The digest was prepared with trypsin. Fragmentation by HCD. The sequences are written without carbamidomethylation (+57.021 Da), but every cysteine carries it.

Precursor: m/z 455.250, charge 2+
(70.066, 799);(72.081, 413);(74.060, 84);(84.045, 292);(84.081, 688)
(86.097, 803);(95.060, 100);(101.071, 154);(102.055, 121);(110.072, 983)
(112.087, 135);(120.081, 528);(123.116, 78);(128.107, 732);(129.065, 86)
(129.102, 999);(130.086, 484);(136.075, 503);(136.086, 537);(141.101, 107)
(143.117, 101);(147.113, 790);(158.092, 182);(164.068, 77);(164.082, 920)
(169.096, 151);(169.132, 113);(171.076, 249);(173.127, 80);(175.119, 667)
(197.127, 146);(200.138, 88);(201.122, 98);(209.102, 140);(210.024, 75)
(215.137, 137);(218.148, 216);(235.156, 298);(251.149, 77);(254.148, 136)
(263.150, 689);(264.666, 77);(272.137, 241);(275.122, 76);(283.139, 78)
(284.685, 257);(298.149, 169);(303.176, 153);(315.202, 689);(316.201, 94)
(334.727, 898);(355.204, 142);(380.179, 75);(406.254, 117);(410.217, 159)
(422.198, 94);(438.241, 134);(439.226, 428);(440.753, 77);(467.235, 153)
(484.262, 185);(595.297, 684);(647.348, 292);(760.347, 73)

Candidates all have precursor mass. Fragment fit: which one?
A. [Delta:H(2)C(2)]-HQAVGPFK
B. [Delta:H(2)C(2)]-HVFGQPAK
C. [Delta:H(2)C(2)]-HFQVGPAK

Answer: B
Count of matched b and y ions: 2 for A, 10 for B and 6 for C.

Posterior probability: 0.85
Annotated peaks: y1 = 147.113, y2 = 218.148, y3 = 315.202, y6 = 647.348, b1 = 164.082, b2 = 263.150, b3 = 410.217, b4 = 467.235, b5 = 595.297, b5^2 = 298.149, y1-H2O = 129.102, y1-NH3 = 130.086, y2-H2O = 200.138, y2-NH3 = 201.122, a1 = 136.086, a2 = 235.156, internal PA-CO = 141.101, internal PA = 169.096, internal GQP = 283.139, imm. P = 70.066, imm. V = 72.081, imm. Q-NH3 = 84.045, imm. K-NH3 = 84.081, imm. Q = 101.071, imm. H = 110.072, imm. F = 120.081